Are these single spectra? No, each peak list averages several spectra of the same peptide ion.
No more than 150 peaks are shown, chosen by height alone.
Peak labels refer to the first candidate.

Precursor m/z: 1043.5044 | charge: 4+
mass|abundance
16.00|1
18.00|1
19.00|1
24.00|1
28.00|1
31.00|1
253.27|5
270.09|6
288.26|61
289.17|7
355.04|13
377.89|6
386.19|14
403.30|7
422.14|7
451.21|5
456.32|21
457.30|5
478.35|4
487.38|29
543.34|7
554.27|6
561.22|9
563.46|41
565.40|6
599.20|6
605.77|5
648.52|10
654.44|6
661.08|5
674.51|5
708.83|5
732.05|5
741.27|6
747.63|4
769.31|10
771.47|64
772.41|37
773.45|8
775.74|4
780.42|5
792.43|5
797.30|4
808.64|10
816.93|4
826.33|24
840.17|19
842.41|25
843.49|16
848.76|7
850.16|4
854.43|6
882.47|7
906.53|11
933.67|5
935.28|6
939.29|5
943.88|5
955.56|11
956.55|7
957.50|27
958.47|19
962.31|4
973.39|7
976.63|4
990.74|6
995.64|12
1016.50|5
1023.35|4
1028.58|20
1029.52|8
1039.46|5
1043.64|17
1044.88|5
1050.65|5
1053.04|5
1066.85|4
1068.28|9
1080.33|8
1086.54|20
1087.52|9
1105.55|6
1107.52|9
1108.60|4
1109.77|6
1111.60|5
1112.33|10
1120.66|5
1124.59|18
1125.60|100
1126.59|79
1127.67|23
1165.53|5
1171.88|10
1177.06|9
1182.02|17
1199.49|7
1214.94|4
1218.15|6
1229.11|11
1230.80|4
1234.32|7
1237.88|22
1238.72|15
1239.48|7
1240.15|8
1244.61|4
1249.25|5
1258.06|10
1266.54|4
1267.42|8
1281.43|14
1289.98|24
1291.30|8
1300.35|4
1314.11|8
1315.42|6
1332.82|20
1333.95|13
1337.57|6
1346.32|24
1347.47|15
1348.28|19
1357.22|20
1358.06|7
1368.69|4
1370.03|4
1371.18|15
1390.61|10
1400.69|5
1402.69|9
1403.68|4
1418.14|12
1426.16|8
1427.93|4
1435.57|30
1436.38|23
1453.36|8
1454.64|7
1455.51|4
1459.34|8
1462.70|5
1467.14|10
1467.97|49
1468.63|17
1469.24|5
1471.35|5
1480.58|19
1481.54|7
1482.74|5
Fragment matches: y2 at 288.26, y3-17 or y7(2+) at 386.19, y3 at 403.30, b4 at 456.32, b4+i at 457.30, b9(2+) at 487.38, y5-18 at 543.34, y5 at 561.22, y11(2+) at 563.46, y6 at 674.51, b7 or y22(3+) at 769.31, y7 at 771.47, y7+i at 772.41, b8 at 826.33, y8 at 842.41, y8+i at 843.49, y9 at 957.50, y9+i at 958.47, b9 at 973.39, y19(2+) at 995.64, y10 at 1028.58, y10+i at 1029.52, y20(2+) at 1053.04, b10 at 1086.54, b10+i at 1087.52, y11-18 at 1107.52, y11 at 1125.60, y11+i at 1126.59, y23(2+) at 1182.02, y24-18(2+) at 1229.11, y12 at 1238.72, y26(2+) or b25(2+) at 1346.32, b26(2+) at 1402.69, b27(2+) at 1467.14, b13 at 1480.58, b13+i at 1481.54
Peptide matches:
- LRGEPSEGM[+15.9949]LC[+57.0215]SFSELGISDDHSGIIELPADAPIGTDIR (firm)
Elemental formula: C177H284N48O64S2
Share of listed intensity explained: 46%
Protein match: Phenylalanine--tRNA ligase beta subunit (pheT, P07395)
Residues: 110-148
Order taken from the database: L1-E4, P5-G8, C11-F13, S14-L16, G17-S19, D21-I26, G35-T36, I38-R39

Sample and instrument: The origin of the sample is Escherichia coli. Spectra were acquired by HCD fragmentation. The fragment scans are low resolution (about ±0.5 m/z).